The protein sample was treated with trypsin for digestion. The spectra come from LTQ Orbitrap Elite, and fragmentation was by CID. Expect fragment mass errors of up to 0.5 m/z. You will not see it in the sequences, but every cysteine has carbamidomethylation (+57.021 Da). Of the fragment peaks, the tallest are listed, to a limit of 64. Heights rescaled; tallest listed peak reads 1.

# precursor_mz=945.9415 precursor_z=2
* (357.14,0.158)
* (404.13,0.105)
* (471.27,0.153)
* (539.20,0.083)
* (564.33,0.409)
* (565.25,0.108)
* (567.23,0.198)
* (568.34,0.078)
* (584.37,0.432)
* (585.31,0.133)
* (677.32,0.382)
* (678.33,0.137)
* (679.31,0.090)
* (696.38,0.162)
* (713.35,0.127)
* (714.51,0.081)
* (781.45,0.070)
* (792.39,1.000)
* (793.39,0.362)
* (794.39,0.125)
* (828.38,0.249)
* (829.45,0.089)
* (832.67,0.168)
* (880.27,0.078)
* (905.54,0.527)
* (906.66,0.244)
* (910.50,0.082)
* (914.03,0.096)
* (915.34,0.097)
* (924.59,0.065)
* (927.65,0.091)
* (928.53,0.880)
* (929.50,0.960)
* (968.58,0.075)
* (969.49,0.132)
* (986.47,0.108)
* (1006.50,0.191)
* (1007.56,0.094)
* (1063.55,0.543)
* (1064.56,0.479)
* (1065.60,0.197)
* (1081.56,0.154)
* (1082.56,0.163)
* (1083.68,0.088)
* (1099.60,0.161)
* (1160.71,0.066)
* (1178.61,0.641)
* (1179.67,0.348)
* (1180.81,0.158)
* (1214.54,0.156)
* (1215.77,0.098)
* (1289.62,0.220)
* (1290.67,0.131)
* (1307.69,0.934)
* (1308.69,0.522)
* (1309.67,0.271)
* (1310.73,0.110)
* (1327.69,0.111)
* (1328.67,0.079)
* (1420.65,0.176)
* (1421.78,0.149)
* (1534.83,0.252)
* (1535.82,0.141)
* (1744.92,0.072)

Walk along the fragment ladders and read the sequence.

At charge 2+, a precursor m/z of 945.9415 gives a neutral mass of 1889.868 Da.

y ladder, read from the C-terminal end, beginning with water plus a proton (19.018):
y ion 404.13: +385.11 = an open gap
y ion 564.33: +160.20 = C(+57.02)
y ion 677.32: +112.99 = L/I
y ion 792.39: +115.07 = D
y ion 905.54: +113.15 = L/I
y ion 1006.50: +100.96 = T
y ion 1063.55: +57.05 = G
y ion 1178.61: +115.06 = D
y ion 1307.69: +129.08 = E
y ion 1420.65: +112.96 = L/I
y ion 1534.83: +114.18 = N
From the final y ion to the full peptide (MH+): 356.05 = an open gap

Here is the b series, read from the N-terminus and starting from a proton (1.007):
b ion 357.14: +356.13 = an open gap
b ion 471.27: +114.13 = N
b ion 584.37: +113.10 = L/I
b ion 713.35: +128.98 = E
b ion 828.38: +115.03 = D
b ion 986.47: +158.09 = maybe A + S, or G + T; order not shown
b ion 1099.60: +113.13 = L/I
b ion 1214.54: +114.94 = D
b ion 1327.69: +113.15 = L/I
b ion 1744.92: +417.23 = an open gap
From the end of the b ladder to the whole peptide (MH+, less water): 127.95 = K/Q

From b 1744.92, y 404.13 and the neutral mass: 257.17 = maybe A + W, or C(+57.02) + P, or E + K/Q, or R + T; order not shown

Combined: [gap 356.13]NLEDGTLDLC[gap 257.17](K/Q). These steps give only the mass of each gap. Each L may be isoleucine.

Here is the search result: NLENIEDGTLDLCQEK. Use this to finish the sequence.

- NLE: calculated 356.170, observed 356.13
- QE: calculated 257.101, observed 257.17
Calculated mass 1889.868 Da; observed 1889.868 Da.

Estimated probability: 99%
Assigned peaks:
| m/z | ion |
|---|---|
| 792.39 | y6 |
| 1307.69 | y11 |
| 1178.61 | y10 |
| 1063.55 | y9 |
| 905.54 | y7 |
| 1308.69 | y11 isotope |
| 584.37 | b5 |
| 564.33 | y4 |
| 677.32 | y5 |
| 793.39 | y6 isotope |
| 1179.67 | y10 isotope |
| 1534.83 | y13 |
| 828.38 | b7 |
| 906.66 | y7 isotope |
| 1289.62 | y11-H2O |
| 567.23 | b5-NH3 |
| 1006.50 | y8 |
| 1420.65 | y12 |
| 832.67 | y14++ |
| 1082.56 | b10-NH3 |
| 696.38 | b6-NH3 |
| 1099.60 | b10 |
| 357.14 | b3 |
| 1214.54 | b11 |
| 1081.56 | b10-H2O |
| 471.27 | b4 |
| 1421.78 | y12 isotope |
| 1535.82 | y13 isotope |
| 678.33 | y5 isotope |
| 585.31 | b5 isotope |
| 969.49 | b9-NH3 |
| 1290.67 | y11-H2O isotope |
| 713.35 | b6 |
| 1327.69 | b12 |
| 986.47 | b9 |
| 565.25 | y4 isotope |
| 404.13 | y3 |
| 1007.56 | y8 isotope |
| 829.45 | b7 isotope |
| 1083.68 | b10-NH3 isotope |
| 1328.67 | b12 isotope |
| 568.34 | b5-NH3 isotope |
| 968.58 | b9-H2O |
| 1744.92 | b15 |
| 1160.71 | y10-H2O |